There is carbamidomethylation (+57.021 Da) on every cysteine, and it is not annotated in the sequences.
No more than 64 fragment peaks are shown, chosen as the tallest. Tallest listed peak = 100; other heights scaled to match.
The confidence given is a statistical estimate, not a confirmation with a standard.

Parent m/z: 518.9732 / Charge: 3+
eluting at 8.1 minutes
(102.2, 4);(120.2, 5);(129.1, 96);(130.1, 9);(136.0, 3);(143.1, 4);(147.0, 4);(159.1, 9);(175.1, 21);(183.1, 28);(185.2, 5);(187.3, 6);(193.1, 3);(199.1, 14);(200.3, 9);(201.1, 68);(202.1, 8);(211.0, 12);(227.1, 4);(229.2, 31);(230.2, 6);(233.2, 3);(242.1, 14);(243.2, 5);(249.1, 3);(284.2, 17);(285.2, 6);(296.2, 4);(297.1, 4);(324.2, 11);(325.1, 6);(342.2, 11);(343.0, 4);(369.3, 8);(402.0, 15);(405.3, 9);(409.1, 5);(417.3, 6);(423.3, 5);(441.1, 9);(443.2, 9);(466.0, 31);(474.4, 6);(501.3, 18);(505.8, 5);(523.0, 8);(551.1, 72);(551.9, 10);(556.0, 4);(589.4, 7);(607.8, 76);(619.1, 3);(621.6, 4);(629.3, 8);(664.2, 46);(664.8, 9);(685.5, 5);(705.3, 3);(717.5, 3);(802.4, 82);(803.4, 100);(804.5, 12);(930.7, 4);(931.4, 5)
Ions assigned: 802.4 y6, 607.8 y10 2+, 551.1 y9 2+, 201.1 a2, 664.2 y11 2+, 229.2 b2, 466.0 y7 2+, 175.1 y1, 402.0 y6 2+, 211.0 b2-H2O, 342.2 b3, 324.2 b3-H2O, 405.3 y10 3+, 443.2 y11 3+, 505.8 b9 2+, 930.7 y7, 102.2 a1, 705.3 y5
Peptide call: EVLLGLKPCEIKR - 0.99
Modifications: only the fixed ones
Molecular formula: C69H123N19O19S
Matched intensity: 50%
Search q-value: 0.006
Order not shown by the fragments: E1-V2, G5-L6, E10-K12

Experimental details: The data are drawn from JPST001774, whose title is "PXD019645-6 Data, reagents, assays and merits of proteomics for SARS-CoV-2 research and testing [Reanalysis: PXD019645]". Proteins were proteolysed with trypsin. Spectra from Orbitrap Fusion Lumos. Fragments were measured at unit resolution, so match them within 0.5 m/z.